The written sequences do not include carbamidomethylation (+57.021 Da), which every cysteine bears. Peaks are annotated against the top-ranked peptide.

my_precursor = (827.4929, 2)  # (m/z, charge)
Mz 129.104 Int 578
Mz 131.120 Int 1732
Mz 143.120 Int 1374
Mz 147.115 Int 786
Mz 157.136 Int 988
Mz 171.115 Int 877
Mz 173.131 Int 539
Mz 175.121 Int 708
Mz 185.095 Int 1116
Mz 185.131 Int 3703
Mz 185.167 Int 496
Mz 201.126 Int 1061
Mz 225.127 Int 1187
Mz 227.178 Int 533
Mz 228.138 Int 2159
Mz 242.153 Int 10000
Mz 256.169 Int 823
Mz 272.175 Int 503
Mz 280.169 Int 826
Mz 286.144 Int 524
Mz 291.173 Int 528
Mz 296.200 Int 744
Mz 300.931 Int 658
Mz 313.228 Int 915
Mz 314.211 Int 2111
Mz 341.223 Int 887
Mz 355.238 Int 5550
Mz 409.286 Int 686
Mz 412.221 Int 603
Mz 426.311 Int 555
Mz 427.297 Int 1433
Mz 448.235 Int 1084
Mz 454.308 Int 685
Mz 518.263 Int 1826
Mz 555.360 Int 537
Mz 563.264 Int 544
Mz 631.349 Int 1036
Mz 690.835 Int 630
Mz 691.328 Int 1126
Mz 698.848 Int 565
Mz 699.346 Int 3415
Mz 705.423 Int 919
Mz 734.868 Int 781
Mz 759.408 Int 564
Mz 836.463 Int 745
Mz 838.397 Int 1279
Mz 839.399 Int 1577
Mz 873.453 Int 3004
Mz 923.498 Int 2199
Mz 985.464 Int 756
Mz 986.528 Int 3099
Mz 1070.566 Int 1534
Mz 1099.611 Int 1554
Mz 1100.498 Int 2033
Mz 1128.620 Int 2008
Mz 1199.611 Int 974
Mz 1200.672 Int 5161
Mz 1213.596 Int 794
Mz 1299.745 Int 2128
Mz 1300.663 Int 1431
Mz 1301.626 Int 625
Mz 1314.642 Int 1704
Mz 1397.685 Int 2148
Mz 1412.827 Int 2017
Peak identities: 147.115 [y1]; 518.263 [y4]; 631.349 [y5]; 759.408 [y6]; 873.453 [y7]; 1200.672 [y10]; 1299.745 [y11]; 1412.827 [y12]; 242.153 [b2]; 355.238 [b3]; 454.308 [b4]; 555.360 [b5]; 129.104 [y1-H2O]; 225.127 [b2-NH3]; 426.311 [a4]; 173.131 [internal VT-CO]; 201.126 [internal VT]; 227.178 [internal LI]; 228.138 [internal IN]; 296.200 [internal LVT-H2O]; 314.211 [internal LVT]; 341.223 [internal QLV]; 427.297 [internal LVTL]
Top hit: LQLVTLINQLNQEK, probability 0.99
Mods: none; Formula: C73H128N20O23; Error: +15.2 ppm; Bonds covered: 9 of 13; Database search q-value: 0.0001; Protein match: Uncharacterized protein (CKN69_10700, A0A2R8A172); Position in protein: 74-87; Taxon: Carnobacterium divergens; Observed mass: 1652.971 Da; Stretches of unproven order: L1-Q2, N11-E13
Likely co-fragmented peptide: IAAPSLNFFQDSWR/2 at m/z 826.43, with 175.121 [y1]; 185.131 [b2]; 256.169 [b3]; 448.235 [y3]; 563.264 [y4]; 691.328 [y5]; 838.397 [y6]; 985.464 [y7]

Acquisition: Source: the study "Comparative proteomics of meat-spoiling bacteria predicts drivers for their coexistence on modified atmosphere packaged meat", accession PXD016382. Sample details: material: bacterial cells; medium: meat simulation medium; time: exponential growth phase. Protease used: trypsin. Acquisition: HCD on Q Exactive HF-X.